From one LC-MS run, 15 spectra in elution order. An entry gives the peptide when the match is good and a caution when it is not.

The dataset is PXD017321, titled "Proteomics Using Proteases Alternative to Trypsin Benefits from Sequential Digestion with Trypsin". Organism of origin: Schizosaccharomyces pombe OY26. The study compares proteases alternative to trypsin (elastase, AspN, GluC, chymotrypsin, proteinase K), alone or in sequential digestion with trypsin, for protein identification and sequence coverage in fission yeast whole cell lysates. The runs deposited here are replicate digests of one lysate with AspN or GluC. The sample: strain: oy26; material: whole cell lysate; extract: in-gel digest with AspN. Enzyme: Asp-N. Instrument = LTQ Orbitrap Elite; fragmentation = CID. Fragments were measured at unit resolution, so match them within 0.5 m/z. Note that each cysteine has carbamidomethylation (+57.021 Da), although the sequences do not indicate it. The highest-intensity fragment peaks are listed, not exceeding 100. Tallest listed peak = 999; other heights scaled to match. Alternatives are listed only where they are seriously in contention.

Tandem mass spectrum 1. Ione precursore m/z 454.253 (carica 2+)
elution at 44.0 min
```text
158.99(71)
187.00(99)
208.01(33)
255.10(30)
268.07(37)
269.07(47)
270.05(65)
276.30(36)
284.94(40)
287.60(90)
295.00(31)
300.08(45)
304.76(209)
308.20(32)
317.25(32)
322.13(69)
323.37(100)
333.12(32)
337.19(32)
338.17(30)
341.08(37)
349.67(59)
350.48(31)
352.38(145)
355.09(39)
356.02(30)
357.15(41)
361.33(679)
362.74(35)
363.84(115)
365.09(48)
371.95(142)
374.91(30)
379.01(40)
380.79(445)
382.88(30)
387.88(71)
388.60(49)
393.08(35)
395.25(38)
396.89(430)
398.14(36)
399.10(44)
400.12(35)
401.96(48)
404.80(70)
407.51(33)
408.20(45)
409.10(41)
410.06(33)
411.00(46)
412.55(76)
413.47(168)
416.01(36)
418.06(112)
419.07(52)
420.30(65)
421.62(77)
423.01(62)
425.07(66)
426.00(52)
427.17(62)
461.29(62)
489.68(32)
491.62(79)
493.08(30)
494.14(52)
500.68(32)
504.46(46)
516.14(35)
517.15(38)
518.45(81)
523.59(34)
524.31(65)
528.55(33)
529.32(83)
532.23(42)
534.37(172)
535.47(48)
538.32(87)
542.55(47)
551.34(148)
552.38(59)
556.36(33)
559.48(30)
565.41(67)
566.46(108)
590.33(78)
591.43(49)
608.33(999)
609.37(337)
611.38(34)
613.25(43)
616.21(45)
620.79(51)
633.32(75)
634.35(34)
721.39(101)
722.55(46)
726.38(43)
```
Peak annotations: y2 at 322.13; y4 at 551.34; y5 at 608.33; y5++ at 304.76; y6 at 721.39; y6++ at 361.33; y7++ at 396.89; b2 at 187.00; b3 at 300.08; b4 at 357.15; b7++ at 371.95; y4-NH3 at 534.37; y6-H2O++ at 352.38; y4-NH3 iso1 at 535.47; y4 iso1 at 552.38; y5 iso1 at 609.37; y6 iso1 at 722.55
Suggested sequence: DAIGTKRF
Confidence in the match: 0.95
Could also be: none in contention
PTMs: none; Explained intensity: 45%; Protein match: 26S proteasome regulatory subunit 6A (tbp1, O14126)

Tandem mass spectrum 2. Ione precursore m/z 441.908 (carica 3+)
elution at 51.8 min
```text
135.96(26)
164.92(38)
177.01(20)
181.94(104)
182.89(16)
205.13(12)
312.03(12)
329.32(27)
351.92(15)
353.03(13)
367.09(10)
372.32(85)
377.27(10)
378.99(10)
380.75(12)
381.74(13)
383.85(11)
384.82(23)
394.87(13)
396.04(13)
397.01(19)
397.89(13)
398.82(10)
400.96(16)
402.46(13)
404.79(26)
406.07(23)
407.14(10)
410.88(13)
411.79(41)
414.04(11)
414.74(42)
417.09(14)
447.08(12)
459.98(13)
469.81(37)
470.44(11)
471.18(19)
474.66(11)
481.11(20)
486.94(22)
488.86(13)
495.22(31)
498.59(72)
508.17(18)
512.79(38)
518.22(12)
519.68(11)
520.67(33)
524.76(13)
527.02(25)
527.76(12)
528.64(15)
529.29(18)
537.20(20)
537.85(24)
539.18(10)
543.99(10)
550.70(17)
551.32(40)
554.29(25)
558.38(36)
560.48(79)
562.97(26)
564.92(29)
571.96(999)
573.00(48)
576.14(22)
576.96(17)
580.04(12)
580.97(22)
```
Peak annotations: y1 at 181.94; y9++ at 560.48; b10++ at 571.96; b4-H2O at 372.32; a2 at 177.01; immonium Y at 135.96
Suggested sequence: GFGKKKVSYFY
Confidence in the match: 0.85
Could also be: none of these, 0.15
PTMs: none; Explained intensity: 50%; Protein match: Histone deacetylase clr6 (clr6, O59702)

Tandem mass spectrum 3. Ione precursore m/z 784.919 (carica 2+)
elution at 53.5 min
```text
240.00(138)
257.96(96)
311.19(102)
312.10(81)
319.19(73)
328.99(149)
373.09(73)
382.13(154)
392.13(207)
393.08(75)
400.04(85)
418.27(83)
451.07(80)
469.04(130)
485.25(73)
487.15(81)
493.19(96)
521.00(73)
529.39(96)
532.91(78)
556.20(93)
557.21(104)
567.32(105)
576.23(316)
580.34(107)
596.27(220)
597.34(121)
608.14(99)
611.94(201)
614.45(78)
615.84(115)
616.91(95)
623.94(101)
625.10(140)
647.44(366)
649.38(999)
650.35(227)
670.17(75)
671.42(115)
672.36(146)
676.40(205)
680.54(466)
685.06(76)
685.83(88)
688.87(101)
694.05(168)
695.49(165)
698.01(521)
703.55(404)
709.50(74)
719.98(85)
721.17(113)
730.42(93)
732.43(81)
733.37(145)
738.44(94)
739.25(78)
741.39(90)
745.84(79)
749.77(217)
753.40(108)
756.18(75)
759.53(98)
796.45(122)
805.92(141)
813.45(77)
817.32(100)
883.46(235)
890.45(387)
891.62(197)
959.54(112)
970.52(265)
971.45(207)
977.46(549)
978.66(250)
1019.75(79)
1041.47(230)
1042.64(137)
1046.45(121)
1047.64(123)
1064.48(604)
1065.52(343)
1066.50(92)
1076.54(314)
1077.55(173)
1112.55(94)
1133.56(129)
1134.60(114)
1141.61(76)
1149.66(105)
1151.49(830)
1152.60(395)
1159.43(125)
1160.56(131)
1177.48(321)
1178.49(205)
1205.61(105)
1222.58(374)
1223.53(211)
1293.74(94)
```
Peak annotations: -
Suggested sequence: no peptide assigned

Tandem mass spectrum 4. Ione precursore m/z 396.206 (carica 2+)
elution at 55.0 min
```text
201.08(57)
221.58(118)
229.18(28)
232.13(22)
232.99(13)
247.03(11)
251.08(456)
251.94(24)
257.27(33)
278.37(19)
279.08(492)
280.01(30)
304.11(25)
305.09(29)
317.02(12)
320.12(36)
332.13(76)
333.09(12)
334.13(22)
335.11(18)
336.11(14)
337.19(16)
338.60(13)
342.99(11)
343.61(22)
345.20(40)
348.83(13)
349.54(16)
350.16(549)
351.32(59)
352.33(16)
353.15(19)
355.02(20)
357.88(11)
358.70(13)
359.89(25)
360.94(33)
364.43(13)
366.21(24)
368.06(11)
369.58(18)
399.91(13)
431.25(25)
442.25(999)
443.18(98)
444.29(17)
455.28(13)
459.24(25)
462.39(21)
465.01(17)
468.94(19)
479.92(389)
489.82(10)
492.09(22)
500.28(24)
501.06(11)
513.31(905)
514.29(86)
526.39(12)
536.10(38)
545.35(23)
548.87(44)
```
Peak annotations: -
Suggested sequence: unassigned

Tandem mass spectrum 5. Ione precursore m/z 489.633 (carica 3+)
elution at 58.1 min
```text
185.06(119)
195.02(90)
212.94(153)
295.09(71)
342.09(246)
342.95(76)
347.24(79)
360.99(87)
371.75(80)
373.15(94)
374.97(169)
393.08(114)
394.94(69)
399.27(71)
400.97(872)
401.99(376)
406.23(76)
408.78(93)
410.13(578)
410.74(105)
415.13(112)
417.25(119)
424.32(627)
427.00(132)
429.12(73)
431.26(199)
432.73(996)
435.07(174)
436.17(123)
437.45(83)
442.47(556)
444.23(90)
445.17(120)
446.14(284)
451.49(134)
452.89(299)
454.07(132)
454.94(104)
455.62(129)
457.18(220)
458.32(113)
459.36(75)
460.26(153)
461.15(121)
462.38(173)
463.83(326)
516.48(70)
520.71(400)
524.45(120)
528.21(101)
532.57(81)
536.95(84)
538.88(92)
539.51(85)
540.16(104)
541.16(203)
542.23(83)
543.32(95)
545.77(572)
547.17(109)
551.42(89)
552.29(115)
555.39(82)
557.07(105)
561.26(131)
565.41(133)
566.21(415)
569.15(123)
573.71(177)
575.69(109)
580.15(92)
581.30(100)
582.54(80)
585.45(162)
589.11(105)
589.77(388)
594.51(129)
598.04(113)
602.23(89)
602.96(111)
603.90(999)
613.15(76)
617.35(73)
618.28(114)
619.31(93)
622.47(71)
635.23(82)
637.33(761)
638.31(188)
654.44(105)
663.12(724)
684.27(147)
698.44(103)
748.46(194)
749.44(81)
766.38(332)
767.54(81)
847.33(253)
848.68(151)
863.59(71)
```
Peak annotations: -
Suggested sequence: unassigned

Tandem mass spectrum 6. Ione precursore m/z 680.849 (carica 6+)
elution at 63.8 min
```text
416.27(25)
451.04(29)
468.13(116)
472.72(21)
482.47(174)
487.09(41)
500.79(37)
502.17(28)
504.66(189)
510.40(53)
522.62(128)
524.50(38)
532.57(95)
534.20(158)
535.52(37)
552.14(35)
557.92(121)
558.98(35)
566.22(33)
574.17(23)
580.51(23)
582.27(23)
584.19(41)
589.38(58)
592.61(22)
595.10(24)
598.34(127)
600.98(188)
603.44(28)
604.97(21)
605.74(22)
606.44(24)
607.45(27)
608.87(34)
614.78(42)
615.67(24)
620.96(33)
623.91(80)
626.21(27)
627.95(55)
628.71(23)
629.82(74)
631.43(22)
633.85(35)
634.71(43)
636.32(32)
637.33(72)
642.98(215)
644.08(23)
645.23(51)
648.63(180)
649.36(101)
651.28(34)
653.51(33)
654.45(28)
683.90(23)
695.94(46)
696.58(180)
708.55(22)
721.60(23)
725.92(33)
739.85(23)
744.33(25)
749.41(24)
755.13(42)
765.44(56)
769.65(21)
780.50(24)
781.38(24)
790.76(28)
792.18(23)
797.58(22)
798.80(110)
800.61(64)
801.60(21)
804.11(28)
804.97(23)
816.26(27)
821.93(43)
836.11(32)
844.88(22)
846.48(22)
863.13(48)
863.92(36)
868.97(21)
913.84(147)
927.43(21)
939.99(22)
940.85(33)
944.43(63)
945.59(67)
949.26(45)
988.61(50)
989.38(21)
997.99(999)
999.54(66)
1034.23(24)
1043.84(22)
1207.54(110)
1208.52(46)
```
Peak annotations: -
Suggested sequence: no reliable match

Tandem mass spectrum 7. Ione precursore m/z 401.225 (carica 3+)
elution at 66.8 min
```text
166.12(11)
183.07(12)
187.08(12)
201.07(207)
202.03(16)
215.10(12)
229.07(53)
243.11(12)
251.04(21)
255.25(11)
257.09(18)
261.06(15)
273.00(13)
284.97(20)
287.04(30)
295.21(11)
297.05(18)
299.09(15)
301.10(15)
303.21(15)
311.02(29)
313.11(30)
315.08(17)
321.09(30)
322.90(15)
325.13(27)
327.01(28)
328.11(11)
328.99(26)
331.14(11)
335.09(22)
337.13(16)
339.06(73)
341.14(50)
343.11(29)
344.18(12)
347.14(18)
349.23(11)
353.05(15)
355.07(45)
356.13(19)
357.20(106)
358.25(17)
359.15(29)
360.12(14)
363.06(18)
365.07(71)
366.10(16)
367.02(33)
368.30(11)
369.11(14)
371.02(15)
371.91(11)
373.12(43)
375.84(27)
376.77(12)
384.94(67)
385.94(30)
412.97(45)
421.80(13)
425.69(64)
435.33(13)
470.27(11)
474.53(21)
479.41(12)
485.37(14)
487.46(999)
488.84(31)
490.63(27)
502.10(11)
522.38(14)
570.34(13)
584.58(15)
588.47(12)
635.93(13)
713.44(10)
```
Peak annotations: y8++ at 487.46; b2 at 229.07; a2 at 201.07; y6++ or y3-H2O at 357.20
Suggested sequence: DIMEPKLTVR
Confidence in the match: 0.90
Could also be: none in contention
PTMs: none; Explained intensity: 46%; Protein match: Suppressor protein of bem1/bed5 double mutants (vps4, Q09803)

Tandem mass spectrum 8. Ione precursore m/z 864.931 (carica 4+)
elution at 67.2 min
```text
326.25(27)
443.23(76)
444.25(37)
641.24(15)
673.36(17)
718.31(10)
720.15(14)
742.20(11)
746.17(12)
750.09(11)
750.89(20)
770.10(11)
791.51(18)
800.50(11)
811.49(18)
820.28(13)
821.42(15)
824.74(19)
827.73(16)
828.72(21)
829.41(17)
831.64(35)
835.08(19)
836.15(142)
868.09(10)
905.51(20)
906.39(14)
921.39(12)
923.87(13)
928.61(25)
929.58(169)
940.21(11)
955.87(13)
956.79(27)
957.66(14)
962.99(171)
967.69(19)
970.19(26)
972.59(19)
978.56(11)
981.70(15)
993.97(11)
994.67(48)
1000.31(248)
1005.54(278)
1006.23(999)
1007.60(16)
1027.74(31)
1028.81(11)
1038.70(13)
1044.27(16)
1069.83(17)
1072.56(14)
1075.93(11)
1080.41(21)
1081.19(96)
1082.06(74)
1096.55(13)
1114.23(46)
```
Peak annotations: y4 at 443.23; b19++ at 970.19; b20++ at 1027.74; b29+++ at 1005.54; b31+++ at 1081.19
Suggested sequence: DKNPEIKSSAPLASSEANVDTSKQTNATEPEVV
Confidence in the match: 0.90
Could also be: none in contention
PTMs: none; Explained intensity: 16%; Protein match: Eukaryotic translation initiation factor 4 gamma (tif471, Q10475)

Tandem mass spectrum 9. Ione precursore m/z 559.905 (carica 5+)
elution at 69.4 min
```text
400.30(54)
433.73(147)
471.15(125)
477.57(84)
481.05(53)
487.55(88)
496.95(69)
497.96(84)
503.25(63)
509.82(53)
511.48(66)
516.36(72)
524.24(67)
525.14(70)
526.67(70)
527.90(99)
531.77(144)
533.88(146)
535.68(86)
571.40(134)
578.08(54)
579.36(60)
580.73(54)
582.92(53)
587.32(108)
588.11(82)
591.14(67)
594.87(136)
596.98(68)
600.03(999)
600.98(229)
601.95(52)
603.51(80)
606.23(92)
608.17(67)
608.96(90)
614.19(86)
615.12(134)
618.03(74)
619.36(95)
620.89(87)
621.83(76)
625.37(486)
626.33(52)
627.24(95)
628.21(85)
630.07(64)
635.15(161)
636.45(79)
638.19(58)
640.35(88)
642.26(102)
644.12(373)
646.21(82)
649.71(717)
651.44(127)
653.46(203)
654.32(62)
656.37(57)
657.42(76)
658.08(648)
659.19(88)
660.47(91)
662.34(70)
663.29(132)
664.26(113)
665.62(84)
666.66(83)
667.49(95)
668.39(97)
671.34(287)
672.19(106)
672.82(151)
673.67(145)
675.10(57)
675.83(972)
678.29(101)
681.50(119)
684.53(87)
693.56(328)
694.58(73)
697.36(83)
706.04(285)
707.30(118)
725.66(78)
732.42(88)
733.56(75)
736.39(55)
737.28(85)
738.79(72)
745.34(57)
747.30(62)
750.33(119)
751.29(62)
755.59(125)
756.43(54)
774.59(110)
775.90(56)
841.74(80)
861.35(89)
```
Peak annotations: -
Suggested sequence: unassigned

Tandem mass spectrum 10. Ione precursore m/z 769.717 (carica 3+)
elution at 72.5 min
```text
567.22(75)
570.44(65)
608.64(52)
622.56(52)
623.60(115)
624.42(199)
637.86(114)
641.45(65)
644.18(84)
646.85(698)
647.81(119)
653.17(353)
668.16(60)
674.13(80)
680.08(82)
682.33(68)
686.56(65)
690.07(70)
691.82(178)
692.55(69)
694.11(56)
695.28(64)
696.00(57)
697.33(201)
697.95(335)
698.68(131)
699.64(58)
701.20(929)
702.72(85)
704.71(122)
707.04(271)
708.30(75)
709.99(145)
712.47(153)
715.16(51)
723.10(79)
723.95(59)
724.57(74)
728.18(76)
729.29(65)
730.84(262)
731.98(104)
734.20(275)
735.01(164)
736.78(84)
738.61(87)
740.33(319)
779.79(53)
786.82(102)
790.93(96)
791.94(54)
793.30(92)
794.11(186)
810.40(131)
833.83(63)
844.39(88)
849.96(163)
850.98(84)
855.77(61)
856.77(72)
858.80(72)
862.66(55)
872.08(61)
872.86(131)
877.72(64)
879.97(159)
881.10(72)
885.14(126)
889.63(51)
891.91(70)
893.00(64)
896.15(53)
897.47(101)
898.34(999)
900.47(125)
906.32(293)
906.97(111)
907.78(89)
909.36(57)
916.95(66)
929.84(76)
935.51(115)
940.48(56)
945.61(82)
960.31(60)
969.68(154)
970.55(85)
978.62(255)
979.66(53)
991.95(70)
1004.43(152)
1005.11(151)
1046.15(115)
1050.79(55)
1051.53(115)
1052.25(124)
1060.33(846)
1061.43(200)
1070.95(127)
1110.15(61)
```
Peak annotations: y14++ at 701.20; b10++ at 624.42; b14++ at 793.30; b15++ at 849.96; b18++ at 978.62; b20+++ at 740.33; b7 or b16++ at 906.32; b19++ or y11 at 1060.33
Suggested sequence: DDYVREKNNLSGGHILGSYVA
Confidence in the match: 0.85
Could also be: none of these, 0.15
PTMs: none; Explained intensity: 22%; Protein match: S-adenosylmethionine decarboxylase proenzyme (spe2, Q9P7E3)

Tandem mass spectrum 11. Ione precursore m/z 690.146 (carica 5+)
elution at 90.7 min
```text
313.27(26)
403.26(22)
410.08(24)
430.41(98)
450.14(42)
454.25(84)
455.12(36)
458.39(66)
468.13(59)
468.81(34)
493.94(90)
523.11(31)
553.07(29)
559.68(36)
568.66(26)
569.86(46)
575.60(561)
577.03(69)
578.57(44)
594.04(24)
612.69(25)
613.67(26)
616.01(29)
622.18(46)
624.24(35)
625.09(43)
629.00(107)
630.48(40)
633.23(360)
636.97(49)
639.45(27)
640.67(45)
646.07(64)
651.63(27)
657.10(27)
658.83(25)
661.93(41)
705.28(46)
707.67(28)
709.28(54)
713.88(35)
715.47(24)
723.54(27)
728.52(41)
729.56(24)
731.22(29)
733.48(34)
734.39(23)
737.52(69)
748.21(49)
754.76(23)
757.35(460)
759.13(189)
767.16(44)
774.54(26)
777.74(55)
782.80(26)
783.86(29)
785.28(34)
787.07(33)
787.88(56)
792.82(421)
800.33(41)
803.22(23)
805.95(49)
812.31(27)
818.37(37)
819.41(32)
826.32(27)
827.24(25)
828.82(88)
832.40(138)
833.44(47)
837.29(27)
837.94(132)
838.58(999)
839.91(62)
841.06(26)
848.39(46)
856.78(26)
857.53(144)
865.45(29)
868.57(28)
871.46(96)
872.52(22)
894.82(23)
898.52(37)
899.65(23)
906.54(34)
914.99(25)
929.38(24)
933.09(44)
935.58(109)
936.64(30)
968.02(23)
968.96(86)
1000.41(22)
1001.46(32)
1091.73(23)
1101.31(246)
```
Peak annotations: -
Suggested sequence: none found

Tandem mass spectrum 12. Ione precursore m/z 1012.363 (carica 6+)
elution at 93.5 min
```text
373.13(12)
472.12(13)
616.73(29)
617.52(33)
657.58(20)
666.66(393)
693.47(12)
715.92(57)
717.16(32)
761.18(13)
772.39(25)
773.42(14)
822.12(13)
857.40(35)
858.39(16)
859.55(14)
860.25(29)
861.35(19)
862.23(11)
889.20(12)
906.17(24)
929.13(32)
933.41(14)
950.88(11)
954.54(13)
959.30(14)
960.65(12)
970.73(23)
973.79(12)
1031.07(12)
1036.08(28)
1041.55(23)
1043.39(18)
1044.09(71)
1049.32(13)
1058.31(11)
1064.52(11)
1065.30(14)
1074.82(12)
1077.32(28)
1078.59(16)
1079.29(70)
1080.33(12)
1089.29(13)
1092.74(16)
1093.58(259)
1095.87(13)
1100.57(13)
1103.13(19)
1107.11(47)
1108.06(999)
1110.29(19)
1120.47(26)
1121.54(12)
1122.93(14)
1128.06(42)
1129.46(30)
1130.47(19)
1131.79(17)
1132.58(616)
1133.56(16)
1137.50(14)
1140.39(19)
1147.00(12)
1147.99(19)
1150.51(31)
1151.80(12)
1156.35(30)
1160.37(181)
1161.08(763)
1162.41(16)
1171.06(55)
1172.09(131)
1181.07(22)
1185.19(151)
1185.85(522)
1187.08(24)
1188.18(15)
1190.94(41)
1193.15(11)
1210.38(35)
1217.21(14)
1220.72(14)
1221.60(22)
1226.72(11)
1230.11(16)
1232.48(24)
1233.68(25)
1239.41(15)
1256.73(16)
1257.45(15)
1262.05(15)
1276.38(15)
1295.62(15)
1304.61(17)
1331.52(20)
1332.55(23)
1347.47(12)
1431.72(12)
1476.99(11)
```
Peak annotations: -
Suggested sequence: none found

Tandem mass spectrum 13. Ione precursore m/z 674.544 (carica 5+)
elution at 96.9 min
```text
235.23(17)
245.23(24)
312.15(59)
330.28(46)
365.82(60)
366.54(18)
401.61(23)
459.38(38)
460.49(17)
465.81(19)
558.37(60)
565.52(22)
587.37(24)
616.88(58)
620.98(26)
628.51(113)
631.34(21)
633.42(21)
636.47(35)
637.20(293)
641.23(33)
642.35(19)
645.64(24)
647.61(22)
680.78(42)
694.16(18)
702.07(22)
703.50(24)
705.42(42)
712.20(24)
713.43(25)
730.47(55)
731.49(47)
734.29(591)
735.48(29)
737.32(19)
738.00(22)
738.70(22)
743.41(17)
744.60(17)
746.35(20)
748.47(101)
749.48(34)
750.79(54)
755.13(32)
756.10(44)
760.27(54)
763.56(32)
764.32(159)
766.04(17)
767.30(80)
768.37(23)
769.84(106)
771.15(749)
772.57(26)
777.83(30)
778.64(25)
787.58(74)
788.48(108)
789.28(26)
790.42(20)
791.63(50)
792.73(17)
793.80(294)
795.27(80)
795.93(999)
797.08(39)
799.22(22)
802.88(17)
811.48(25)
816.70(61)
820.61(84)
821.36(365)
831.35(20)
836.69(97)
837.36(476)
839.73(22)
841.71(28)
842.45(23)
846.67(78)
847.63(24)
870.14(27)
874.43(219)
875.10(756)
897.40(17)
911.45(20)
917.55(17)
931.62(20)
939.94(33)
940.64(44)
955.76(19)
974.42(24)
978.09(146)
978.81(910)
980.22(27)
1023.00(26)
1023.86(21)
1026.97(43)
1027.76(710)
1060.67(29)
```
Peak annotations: y7 at 748.47; b2 at 245.23; b24+++ at 874.43; y7 iso1 at 749.48
Suggested sequence: DEAGSKNVESMMAKAKKNNVEVFLPVDFVTA
Confidence in the match: 0.55
Could also be: none of these, 0.45

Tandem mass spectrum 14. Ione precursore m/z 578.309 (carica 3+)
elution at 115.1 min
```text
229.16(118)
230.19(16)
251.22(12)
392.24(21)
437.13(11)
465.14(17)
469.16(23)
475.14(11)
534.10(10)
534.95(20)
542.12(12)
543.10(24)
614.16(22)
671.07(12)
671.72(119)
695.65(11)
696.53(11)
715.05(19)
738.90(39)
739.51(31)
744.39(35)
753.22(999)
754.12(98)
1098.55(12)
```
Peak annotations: y2 at 229.16; y3 at 392.24; b11++ at 671.72; b12++ at 753.22; b13+++ at 534.95; y8-H2O++ at 469.16
Suggested sequence: DYKGKWVFLGFYPL
Confidence in the match: 0.60
Could also be: none of these, 0.40

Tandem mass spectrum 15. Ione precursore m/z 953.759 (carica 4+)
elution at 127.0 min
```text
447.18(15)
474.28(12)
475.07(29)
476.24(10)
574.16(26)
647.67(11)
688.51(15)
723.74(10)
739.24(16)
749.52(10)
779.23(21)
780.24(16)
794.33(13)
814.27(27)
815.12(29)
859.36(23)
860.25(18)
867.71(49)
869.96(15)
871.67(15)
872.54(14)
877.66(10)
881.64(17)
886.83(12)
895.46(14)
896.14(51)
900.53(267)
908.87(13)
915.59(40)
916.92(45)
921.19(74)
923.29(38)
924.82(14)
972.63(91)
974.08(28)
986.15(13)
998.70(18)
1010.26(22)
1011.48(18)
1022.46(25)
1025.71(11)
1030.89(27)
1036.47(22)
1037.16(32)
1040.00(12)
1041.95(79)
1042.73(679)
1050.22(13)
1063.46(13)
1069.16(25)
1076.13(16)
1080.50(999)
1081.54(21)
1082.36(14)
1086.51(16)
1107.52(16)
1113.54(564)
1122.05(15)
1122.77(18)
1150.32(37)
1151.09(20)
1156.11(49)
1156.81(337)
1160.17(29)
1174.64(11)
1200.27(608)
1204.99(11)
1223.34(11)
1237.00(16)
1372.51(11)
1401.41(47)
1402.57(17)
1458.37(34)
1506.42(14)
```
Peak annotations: y25+++ at 915.59; y26++ at 1401.41; y29+++ at 1042.73; y30+++ at 1080.50; y33+++ at 1200.27; b4 at 475.07; b5 at 574.16; y31+++ or b31+++ at 1113.54; b4 iso1 at 476.24
Suggested sequence: DVMEVNPLLGNEEEAKTTVDLARSIVRTSLGQTLL
Confidence in the match: 0.99
Could also be: none in contention
PTMs: none; Explained intensity: 59%; Protein match: Arginase (aru1, Q10066)